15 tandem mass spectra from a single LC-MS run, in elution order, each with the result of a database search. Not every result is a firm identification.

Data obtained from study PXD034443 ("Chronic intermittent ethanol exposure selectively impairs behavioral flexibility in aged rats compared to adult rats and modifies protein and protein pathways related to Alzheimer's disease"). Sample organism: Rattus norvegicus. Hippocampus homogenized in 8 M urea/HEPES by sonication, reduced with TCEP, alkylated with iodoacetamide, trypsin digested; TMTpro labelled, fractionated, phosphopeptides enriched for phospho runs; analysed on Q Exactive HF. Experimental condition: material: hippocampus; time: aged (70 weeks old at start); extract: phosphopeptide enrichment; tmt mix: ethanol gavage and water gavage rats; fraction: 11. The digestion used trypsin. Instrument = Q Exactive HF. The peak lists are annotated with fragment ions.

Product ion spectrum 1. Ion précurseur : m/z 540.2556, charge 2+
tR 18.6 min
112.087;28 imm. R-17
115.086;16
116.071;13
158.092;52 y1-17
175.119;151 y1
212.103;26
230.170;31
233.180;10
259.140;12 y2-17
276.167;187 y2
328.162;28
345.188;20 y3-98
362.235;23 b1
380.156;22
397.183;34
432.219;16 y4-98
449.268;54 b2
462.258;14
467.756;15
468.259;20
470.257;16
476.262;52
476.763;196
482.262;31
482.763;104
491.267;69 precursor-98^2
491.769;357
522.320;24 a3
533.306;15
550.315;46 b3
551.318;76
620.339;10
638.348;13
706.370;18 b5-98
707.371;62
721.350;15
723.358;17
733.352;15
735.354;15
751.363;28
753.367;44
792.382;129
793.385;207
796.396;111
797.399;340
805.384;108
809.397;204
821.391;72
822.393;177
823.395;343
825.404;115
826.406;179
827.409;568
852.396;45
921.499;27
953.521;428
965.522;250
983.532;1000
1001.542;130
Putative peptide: [+304.2071]-GSTSS[+79.9663]TR, probability 70%; or [+304.2071]-GSTS[+79.9663]STR, probability 20%

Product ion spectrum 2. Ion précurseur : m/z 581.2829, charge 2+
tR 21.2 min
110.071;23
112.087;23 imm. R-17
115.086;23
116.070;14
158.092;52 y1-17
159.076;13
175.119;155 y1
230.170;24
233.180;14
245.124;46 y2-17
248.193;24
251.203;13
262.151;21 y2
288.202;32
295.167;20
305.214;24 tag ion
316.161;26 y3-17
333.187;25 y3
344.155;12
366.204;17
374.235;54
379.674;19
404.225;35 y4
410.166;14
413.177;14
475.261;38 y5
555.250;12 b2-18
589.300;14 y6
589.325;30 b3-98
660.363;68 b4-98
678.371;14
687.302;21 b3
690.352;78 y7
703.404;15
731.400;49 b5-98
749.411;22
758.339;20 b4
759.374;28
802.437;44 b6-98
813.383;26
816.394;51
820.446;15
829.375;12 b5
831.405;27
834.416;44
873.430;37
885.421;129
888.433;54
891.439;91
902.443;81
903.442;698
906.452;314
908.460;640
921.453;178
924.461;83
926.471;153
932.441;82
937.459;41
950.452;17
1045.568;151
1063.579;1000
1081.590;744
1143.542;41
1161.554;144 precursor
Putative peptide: [+304.2071]-S[+79.9663]TNAAASR, probability 90%
Modifications: a TMTpro tag on the N-terminus and phosphorylation on S1; From protein: Arginine and glutamate-rich protein 1 (Arglu1, Q5BJT0); Residues: 60-67; Order not shown by the fragments: none

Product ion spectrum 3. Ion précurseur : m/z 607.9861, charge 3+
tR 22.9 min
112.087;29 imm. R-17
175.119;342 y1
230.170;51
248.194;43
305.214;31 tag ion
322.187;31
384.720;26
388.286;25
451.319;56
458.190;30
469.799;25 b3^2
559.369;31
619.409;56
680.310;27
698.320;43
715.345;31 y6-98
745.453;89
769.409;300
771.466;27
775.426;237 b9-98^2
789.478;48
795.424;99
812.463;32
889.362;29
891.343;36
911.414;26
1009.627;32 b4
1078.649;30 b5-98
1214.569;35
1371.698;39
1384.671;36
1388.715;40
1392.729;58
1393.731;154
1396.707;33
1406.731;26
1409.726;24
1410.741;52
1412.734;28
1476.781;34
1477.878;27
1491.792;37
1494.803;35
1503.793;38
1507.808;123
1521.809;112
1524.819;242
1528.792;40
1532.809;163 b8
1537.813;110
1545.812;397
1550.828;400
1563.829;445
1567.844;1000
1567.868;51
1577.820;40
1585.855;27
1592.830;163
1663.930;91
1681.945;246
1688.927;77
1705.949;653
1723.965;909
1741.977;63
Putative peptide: [+304.2071]-K[+304.2071]NSAS[+79.9663]AERDR, probability 90%
Modifications: a TMTpro tag on the N-terminus, a TMTpro tag on K1 and phosphorylation on S5; From protein: RNA-binding protein 15 (Rbm15, M0R3Z8); Residues: 721-730; Order not shown by the fragments: K1-S3, S5-R8

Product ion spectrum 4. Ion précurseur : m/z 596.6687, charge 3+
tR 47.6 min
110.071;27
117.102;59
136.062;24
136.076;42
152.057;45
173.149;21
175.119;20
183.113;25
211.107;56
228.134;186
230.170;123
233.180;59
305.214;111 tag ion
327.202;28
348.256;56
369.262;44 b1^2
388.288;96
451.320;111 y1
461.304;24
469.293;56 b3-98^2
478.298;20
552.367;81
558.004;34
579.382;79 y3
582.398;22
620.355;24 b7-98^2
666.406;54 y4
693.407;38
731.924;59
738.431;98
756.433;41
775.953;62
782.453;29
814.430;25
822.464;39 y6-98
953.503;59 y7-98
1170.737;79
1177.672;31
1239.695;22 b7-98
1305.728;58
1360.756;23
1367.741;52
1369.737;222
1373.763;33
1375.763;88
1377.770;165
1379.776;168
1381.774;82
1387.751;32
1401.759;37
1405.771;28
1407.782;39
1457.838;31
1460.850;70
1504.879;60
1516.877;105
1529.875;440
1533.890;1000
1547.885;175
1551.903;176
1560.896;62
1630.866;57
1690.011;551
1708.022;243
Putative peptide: [+304.2071]-K[+304.2071]MS[+79.9663]SSGAK[+304.2071], probability 50%; or [+304.2071]-K[+304.2071]MSS[+79.9663]SGAK[+304.2071], probability 35%
From protein: 2',3'-cyclic-nucleotide 3'-phosphodiesterase (Cnp, P13233); Residues: 20-27

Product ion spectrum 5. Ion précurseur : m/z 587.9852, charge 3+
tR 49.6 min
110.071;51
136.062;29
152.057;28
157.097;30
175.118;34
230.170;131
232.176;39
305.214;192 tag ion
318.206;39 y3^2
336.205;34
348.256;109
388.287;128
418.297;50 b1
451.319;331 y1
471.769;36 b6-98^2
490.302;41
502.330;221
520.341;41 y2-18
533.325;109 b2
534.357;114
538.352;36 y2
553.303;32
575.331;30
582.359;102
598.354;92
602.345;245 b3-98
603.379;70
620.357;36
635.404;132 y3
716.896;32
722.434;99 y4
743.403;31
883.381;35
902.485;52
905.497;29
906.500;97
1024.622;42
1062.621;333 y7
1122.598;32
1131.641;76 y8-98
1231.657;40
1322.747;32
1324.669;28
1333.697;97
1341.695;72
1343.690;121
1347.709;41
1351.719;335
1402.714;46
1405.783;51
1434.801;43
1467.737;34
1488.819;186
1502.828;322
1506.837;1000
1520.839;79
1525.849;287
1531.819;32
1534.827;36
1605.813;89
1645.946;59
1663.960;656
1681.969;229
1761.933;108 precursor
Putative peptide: [+304.2071]-LDS[+79.9663]PSRSPSK[+304.2071], probability 90%; or [+304.2071]-LDSPS[+79.9663]RSPSK[+304.2071], probability 5%
Modifications: a TMTpro tag on the N-terminus, phosphorylation on S3 and a TMTpro tag on K10; From protein: RCG58016 (C2cd2l, Q5U2P5); Residues: 462-471; Order not shown by the fragments: P4-R6

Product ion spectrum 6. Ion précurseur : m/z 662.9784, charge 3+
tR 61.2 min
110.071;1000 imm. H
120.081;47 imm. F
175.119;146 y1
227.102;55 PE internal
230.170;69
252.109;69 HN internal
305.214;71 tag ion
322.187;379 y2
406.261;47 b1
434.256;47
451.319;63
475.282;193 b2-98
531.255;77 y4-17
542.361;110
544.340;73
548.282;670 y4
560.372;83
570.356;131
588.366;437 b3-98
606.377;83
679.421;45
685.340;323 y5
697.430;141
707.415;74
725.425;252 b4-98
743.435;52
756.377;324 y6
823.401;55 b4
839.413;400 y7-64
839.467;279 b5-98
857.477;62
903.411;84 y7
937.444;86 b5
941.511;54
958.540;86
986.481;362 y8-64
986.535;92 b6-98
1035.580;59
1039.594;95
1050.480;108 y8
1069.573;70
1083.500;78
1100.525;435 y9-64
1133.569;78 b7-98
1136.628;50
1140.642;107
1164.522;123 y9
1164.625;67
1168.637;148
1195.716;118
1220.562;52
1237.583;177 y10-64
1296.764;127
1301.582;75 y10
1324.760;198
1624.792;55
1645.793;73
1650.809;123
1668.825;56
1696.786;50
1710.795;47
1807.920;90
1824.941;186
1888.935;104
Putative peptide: [+304.2071]-TS[+79.9663]IHNFM[+15.9949]AHPEFR, probability 98%
Modifications: a TMTpro tag on the N-terminus, phosphorylation on S2 and oxidation on M7; From protein: Plasma membrane calcium-transporting ATPase 2 (Atp2b2, P11506); Residues: 1162-1174; Order not shown by the fragments: S2-I3, P10-E11

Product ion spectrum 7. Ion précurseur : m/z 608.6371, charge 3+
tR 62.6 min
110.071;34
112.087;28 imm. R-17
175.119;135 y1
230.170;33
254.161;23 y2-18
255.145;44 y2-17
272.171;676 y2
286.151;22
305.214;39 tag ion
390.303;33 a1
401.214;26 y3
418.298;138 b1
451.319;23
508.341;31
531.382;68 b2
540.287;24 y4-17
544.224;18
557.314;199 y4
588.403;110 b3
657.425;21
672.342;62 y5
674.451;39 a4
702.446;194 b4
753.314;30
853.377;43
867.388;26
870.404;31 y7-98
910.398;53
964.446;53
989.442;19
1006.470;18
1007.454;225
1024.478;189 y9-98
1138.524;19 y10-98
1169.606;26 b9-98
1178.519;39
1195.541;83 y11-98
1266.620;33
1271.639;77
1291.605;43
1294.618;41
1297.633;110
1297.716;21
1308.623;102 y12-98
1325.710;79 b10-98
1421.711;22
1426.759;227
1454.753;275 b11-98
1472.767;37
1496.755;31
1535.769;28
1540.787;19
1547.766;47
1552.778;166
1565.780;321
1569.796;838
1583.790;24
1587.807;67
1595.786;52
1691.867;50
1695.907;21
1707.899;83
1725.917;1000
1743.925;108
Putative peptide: [+304.2071]-LLGNPGS[+79.9663]EDREPR, probability 99%
Modifications: a TMTpro tag on the N-terminus and phosphorylation on S7; From protein: (3R)-3-hydroxyacyl-CoA dehydrogenase (Hsd17b8, Q6MGB5); Residues: 52-64; Order not shown by the fragments: P5-E8

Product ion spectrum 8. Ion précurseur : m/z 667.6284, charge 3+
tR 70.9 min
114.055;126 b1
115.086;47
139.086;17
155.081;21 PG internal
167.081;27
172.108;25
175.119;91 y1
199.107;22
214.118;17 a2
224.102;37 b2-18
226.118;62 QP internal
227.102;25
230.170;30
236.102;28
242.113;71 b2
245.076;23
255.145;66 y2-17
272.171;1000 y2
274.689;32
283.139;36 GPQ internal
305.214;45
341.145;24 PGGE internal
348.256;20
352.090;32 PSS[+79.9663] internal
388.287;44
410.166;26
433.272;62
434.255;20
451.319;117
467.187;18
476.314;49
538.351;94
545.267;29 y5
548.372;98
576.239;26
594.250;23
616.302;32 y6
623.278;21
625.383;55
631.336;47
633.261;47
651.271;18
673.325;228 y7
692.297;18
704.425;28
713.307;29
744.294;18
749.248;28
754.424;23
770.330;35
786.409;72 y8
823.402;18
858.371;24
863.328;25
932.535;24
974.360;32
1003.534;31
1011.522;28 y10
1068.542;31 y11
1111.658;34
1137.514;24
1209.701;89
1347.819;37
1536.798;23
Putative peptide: [+42.0106]-AQPSS[+79.9663]PGGEGPQLGATGDPR, probability 75%; or [+42.0106]-AQPS[+79.9663]SPGGEGPQLGATGDPR, probability 25%

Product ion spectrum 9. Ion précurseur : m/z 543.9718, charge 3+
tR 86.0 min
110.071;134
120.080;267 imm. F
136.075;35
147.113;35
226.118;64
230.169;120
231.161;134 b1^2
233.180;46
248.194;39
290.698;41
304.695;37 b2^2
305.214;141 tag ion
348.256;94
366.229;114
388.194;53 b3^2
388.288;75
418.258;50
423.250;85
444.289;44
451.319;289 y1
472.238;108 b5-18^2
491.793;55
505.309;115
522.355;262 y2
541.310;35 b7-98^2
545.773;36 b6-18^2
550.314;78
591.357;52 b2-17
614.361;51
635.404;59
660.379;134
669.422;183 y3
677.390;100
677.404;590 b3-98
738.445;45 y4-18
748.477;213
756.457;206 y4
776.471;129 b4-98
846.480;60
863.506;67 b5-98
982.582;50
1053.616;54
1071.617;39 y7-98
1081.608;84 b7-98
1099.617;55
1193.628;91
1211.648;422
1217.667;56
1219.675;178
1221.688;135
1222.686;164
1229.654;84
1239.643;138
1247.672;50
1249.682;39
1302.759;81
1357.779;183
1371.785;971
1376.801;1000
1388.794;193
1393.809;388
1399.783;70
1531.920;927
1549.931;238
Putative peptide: [+304.2071]-RFS[+79.9663]VSFAK[+304.2071], probability 99%
Modifications: a TMTpro tag on the N-terminus, phosphorylation on S3 and a TMTpro tag on K8; From protein: Inositol hexakisphosphate and diphosphoinositol-pentakisphosphate kinase 1 (Ppip5k1, P0C644); Residues: 1068-1075; Order not shown by the fragments: none

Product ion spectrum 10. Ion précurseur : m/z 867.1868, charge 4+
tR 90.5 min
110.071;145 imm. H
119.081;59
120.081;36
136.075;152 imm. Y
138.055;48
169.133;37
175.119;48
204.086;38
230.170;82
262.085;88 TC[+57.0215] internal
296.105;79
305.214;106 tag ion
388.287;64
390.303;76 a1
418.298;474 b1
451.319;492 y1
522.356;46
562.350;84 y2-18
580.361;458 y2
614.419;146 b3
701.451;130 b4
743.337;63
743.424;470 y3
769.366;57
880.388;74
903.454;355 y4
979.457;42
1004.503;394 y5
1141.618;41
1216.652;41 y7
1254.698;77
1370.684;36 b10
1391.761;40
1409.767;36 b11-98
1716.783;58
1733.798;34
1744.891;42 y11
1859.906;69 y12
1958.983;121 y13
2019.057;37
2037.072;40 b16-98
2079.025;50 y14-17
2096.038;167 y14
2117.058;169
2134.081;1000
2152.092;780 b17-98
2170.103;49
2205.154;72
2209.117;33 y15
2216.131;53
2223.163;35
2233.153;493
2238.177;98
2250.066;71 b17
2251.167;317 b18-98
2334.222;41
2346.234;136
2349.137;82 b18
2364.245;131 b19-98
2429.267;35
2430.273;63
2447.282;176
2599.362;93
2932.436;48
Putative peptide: [+304.2071]-LPVSS[+79.9663]STSNLHVDREQDVITC[+57.0215]YEK[+304.2071], probability 40%; or [+304.2071]-LPVSSS[+79.9663]TSNLHVDREQDVITC[+57.0215]YEK[+304.2071], probability 30%; or [+304.2071]-LPVSSSTS[+79.9663]NLHVDREQDVITC[+57.0215]YEK[+304.2071], probability 15%; or [+304.2071]-LPVSSST[+79.9663]SNLHVDREQDVITC[+57.0215]YEK[+304.2071], probability 10%
From protein: Tetratricopeptide repeat protein 7B (Ttc7b, A0A8I6A7F1); Residues: 155-178

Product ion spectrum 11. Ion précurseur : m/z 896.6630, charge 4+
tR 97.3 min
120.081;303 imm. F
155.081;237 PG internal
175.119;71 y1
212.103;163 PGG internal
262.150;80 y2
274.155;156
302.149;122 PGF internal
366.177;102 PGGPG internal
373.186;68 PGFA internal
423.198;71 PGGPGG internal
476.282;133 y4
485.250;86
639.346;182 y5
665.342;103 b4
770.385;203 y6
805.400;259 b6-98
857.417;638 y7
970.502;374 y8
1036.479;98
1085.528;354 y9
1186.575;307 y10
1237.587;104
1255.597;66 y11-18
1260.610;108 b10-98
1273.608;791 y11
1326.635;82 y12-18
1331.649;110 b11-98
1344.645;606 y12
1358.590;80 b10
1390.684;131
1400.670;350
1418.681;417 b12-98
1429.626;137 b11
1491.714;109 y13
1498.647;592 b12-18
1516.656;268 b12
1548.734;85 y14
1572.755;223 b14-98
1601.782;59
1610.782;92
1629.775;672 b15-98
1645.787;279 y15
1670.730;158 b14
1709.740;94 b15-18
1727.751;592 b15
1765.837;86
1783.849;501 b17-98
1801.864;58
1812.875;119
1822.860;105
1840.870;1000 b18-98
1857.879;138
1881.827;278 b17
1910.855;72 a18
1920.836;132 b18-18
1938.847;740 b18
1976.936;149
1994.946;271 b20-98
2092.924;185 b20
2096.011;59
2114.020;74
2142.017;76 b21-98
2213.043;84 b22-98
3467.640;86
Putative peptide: [+304.2071]-GSSEAS[+79.9663]PSRDASPGGPGGPGFASTDISMYTLSR, probability 90%
Modifications: a TMTpro tag on the N-terminus and phosphorylation on S6; From protein: Voltage-dependent calcium channel gamma-8 subunit (Cacng8, Q8VHW5); Residues: 279-311; Order not shown by the fragments: G1-E4, A5-D10, P13-G14, P16-G17, T30-L31

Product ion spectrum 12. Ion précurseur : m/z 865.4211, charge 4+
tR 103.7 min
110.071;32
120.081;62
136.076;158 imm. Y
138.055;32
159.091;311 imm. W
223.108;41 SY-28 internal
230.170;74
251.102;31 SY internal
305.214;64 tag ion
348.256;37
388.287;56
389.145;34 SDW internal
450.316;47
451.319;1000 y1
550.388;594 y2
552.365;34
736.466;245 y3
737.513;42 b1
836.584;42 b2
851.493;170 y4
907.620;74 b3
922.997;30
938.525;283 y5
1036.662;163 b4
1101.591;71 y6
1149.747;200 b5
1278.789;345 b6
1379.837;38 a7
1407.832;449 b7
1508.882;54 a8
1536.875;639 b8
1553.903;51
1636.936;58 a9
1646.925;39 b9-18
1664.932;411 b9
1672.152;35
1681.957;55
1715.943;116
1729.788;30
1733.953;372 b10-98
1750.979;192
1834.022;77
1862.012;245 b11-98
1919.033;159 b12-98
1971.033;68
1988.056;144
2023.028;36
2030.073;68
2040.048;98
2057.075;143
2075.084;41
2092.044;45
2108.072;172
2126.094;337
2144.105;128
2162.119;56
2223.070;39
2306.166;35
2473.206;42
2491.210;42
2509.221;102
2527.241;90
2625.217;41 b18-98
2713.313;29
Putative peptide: [+304.2071]-K[+304.2071]VAELEEEQS[+79.9663]QGSS[+79.9663]SYSDWVK[+304.2071], probability 15%; or [+304.2071]-K[+304.2071]VAELEEEQSQGS[+79.9663]S[+79.9663]SYSDWVK[+304.2071], probability 15%; or [+304.2071]-K[+304.2071]VAELEEEQS[+79.9663]QGS[+79.9663]SSYSDWVK[+304.2071], probability 15%; or [+304.2071]-K[+304.2071]VAELEEEQSQGSS[+79.9663]S[+79.9663]YSDWVK[+304.2071], probability 15%

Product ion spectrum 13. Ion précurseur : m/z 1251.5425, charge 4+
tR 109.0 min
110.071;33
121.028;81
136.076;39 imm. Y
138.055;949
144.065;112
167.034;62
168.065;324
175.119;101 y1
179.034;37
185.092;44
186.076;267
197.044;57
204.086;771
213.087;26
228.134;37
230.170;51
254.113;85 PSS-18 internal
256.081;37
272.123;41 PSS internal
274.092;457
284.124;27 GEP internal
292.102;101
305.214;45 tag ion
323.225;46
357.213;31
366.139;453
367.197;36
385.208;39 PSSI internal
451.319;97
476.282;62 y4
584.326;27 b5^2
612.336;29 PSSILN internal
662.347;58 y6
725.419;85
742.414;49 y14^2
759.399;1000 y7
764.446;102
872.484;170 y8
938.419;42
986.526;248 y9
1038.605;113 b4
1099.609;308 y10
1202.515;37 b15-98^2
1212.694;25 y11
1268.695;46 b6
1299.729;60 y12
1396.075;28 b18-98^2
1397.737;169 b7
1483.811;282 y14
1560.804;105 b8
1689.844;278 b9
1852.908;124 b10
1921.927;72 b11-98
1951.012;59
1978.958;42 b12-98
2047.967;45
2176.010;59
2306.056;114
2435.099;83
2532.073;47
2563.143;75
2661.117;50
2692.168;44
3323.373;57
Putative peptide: [+304.2071]-GEK[+304.2071]DETEYEYS[+79.9663]GS[+79.9663]EEEEEENDSGEPSSILNLPGESTLR, probability 90%; or [+304.2071]-GEK[+304.2071]DETEYEYS[+79.9663]GSEEEEEENDS[+79.9663]GEPSSILNLPGESTLR, probability 5%
Modifications: a TMTpro tag on the N-terminus, a TMTpro tag on K3, phosphorylation on S11 and phosphorylation on S13; From protein: non-specific serine/threonine protein kinase (Tnik, A0A0G2K490); Residues: 314-351; Order not shown by the fragments: G1-D4, S11-E24, P25-S26, G33-E34, S35-L37

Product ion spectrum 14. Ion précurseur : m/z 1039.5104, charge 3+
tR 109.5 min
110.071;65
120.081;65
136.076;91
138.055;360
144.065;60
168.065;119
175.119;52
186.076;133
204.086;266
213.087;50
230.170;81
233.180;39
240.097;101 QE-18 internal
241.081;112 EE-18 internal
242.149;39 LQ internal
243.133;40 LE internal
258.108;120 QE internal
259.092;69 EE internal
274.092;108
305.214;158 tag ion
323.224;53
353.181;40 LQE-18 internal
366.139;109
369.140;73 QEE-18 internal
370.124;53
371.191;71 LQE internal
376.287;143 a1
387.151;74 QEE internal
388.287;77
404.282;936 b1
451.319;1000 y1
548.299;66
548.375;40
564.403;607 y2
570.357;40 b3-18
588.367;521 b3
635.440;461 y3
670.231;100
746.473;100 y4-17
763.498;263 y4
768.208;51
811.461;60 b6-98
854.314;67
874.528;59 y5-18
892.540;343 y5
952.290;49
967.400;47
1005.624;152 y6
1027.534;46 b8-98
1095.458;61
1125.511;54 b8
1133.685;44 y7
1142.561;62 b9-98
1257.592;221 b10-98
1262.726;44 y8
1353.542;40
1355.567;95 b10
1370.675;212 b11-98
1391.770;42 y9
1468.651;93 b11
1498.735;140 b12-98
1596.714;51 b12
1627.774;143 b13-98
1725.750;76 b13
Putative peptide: [+304.2071]-VPSPGS[+79.9663]SEDDLQEEEQLEQAIK[+304.2071], probability 70%; or [+304.2071]-VPSPGSS[+79.9663]EDDLQEEEQLEQAIK[+304.2071], probability 30%
From protein: Secretogranin-2 (Scg2, P10362); Residues: 529-550

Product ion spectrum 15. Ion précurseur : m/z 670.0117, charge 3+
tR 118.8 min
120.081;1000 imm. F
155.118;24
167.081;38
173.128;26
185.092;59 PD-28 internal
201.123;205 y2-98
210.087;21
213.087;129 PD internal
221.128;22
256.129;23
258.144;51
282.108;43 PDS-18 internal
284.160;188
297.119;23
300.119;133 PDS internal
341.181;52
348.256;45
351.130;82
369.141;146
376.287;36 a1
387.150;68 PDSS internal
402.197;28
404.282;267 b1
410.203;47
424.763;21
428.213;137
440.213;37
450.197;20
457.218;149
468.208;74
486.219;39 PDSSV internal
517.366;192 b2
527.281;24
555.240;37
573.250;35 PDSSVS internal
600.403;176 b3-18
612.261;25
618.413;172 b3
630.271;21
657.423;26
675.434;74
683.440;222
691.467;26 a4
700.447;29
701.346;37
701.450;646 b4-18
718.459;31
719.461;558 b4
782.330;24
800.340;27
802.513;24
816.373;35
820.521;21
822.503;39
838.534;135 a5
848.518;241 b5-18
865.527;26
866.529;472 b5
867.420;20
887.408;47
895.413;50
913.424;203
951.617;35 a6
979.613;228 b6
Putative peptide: [+304.2071]-VLTTFLPDSSVSGTS[+79.9663]L, probability 45%; or [+304.2071]-VLTTFLPDSSVS[+79.9663]GTSL, probability 15%; or [+304.2071]-VLTTFLPDSS[+79.9663]VSGTSL, probability 10%; or [+304.2071]-VLTTFLPDS[+79.9663]SVSGTSL, probability 10%
From protein: FRY microtubule binding protein (Fry, A0A096MKB4); Residues: 3041-3056